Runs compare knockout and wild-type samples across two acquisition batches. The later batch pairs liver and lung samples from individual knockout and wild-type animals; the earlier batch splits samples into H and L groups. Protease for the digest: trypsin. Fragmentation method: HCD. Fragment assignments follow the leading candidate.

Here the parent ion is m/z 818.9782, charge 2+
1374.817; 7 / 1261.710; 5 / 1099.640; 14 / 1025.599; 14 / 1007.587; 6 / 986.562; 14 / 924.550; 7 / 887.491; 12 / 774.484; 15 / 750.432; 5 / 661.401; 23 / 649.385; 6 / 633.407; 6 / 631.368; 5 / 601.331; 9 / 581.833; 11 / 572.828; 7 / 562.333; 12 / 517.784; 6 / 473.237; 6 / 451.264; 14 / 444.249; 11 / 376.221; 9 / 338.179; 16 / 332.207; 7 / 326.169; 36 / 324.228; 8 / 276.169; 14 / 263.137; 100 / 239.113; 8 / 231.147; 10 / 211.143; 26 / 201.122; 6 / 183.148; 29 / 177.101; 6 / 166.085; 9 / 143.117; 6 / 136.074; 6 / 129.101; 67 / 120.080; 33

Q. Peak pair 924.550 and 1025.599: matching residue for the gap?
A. The observed gap, 101.049, agrees with the residue mass of threonine (T), 101.048.

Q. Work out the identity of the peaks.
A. 166.085: y1 | 263.137: y2 | 376.221: y3 | 276.169: b2 | 601.331: b5 | 924.550: b8 | 1025.599: b9 | 581.833: b10²⁺ | 1261.710: b11 | 631.368: b11²⁺ | 1374.817: b12 | 1007.587: b9-H2O | 572.828: b10-H2O²⁺ | 324.228: int(PLI) | 326.169: int(PLD) | 338.179: int(THV) | 451.264: int(ITHV) | 473.237: int(FPLD) | 562.333: int(PLITH) | 649.385: int(PLDPLI) | 661.401: int(PLITHV) | 120.080: F immonium

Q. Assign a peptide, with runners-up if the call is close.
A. KFPLDPLITHVLPF (high)

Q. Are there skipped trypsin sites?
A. missed=1; after K1.

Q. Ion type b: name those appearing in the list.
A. b2, b5, b8, b9, b10, b11 and b12.

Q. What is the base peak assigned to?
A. m/z: 263.137 | Ion: y2 | Description: the last 2 residues (PF), charge 1+

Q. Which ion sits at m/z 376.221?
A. The signal at m/z 376.221 corresponds to y3, namely the last 3 residues (LPF), charge 1+.